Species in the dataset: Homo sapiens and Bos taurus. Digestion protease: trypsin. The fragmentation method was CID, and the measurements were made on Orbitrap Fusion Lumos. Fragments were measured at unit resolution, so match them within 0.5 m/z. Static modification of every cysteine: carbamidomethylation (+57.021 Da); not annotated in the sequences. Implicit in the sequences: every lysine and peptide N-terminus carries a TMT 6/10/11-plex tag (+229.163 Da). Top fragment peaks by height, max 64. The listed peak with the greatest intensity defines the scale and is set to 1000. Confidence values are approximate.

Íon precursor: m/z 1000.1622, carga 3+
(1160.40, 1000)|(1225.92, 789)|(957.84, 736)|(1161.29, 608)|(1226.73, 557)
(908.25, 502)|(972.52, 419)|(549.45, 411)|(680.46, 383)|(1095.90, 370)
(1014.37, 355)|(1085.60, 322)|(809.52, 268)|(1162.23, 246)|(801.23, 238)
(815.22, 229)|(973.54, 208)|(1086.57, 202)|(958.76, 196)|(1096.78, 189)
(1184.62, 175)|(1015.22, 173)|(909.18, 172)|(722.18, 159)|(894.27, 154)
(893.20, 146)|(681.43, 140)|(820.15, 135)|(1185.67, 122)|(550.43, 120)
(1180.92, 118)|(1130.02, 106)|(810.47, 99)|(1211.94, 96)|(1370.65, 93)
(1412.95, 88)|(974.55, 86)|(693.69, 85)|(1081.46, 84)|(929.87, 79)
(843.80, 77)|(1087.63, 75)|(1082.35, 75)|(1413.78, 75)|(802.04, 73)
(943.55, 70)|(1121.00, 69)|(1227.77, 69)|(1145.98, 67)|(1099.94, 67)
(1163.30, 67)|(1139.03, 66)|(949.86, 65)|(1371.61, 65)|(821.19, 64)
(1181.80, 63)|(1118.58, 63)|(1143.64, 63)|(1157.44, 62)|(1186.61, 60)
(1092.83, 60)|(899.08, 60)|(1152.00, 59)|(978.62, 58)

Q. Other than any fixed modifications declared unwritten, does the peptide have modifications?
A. No, none.

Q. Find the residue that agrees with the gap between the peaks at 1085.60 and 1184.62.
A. The separation is 99.02, consistent with valine (V) at residue mass 99.07.

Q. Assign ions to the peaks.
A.
| m/z | ion |
|---|---|
| 549.45 | y4 |
| 680.46 | y5 +M |
| 809.52 | y6 +E |
| 972.52 | y7 +Y |
| 1085.60 | y8 +L |
| 1184.62 | y9 +V |
| 1370.65 | y10 +W |
| 693.69 | b10++ |
| 722.18 | b11++ +G |
| 815.22 | b12++ +W |
| 908.25 | b13++ +W |
| 957.84 | b14++ +V |
| 1014.37 | b15++ +L |
| 1095.90 | b16++ +Y |
| 1160.40 | b17++ +E |
| 1225.92 | b18++ +M |
| 1412.95 | b21++ +PNY |
| 899.08 | b13-H2O++ |
| 550.43 | y4 iso1 |
| 681.43 | y5 iso1 |
| 810.47 | y6 iso1 |
| 973.54 | y7 iso1 |
| 1086.57 | y8 iso1 |
| 1185.67 | y9 iso1 |
| 1371.61 | y10 iso1 |

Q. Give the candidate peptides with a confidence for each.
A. SEIHSFNVLEGWWVLYEMPNYR, probability 99%

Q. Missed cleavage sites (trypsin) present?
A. The peptide contains none.

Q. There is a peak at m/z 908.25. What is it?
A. What appears at m/z 908.25 is b13++, namely the first 13 residues (SEIHSFNVLEGWW), charge 2+.

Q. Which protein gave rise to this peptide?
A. Beta/gamma crystallin 'Greek key' domain-containing protein (LOC538688, K7DXW4, Bos taurus), residues 119 to 140.